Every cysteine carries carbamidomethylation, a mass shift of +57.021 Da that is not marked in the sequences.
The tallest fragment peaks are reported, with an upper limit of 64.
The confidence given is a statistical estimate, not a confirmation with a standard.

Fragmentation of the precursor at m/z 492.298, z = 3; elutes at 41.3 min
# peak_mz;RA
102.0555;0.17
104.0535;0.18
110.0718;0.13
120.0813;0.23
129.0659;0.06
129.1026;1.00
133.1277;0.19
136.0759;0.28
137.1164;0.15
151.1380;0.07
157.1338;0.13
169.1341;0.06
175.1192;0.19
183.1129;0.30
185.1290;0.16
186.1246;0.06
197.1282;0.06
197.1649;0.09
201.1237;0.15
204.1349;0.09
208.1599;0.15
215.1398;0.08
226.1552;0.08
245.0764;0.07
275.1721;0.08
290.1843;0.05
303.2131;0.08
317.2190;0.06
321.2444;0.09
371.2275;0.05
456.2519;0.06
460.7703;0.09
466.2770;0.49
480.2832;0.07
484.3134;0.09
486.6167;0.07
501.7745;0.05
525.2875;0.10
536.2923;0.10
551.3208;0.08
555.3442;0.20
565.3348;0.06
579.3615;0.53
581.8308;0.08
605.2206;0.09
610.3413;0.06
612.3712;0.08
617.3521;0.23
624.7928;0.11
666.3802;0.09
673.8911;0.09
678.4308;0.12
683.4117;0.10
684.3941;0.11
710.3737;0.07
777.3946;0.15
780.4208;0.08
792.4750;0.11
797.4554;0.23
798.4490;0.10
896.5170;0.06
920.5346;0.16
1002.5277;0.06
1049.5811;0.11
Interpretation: KIALEGANVIYKR
Probability correct: 0.99
Other candidates: -
Matched intensity: 47%; Protein match: TATA box-binding protein-like 1 (TBPL1, P62380); Order taken from the database: none
Fragment assignments: 175.12: y_1+, 303.21: y_2+, 466.28: y_3+, 579.36: y_4+, 290.18: y_4++, 678.43: y_5+, 792.48: y_6+, 920.53: y_8+, 460.77: y_8++, 1049.58: y_9+, 525.29: y_9++, 581.83: y_10++, 617.35: y_11++, 673.89: y_12++, 555.34: b_5+, 612.37: b_6+, 683.41: b_7+, 797.46: b_8+, 896.52: b_9+, 666.38: b_7-NH3+, 780.42: b_8-NH3+, 486.62: p-NH3+++, 129.07: GA internal, 157.13: IA-CO internal, 185.13: IA internal, 102.06: immonium E, 136.08: immonium Y

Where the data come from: Sample species: Homo sapiens. Enzyme used for proteolysis: trypsin. Ion dissociation was performed by HCD.